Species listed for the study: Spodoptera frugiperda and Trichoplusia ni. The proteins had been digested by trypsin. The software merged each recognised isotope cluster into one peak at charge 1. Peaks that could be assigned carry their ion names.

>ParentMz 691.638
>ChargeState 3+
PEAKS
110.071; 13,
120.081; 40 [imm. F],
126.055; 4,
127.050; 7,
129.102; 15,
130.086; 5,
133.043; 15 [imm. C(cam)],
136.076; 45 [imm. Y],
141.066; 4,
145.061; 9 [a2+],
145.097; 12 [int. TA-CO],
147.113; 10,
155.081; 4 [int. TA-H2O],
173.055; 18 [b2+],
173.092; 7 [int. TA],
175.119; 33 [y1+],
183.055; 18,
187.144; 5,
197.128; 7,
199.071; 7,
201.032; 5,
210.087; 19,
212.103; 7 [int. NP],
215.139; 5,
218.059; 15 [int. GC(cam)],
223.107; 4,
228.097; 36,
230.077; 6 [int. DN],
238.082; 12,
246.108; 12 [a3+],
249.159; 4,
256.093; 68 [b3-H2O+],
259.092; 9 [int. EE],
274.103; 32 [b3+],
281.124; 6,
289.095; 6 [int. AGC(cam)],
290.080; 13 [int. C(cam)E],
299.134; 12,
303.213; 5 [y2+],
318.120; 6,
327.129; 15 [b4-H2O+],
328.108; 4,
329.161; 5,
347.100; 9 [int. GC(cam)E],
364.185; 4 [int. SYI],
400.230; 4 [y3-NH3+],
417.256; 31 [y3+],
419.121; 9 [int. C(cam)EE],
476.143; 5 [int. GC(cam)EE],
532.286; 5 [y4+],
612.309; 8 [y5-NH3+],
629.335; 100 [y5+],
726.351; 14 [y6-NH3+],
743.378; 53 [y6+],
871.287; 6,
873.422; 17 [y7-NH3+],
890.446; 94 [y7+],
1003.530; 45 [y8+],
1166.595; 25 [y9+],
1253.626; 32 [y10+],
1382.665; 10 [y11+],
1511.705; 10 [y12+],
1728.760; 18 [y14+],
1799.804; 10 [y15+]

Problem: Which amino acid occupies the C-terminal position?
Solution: R (arginine).

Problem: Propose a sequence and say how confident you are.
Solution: DGTAGC(cam)EESYIFNPDNKR - confident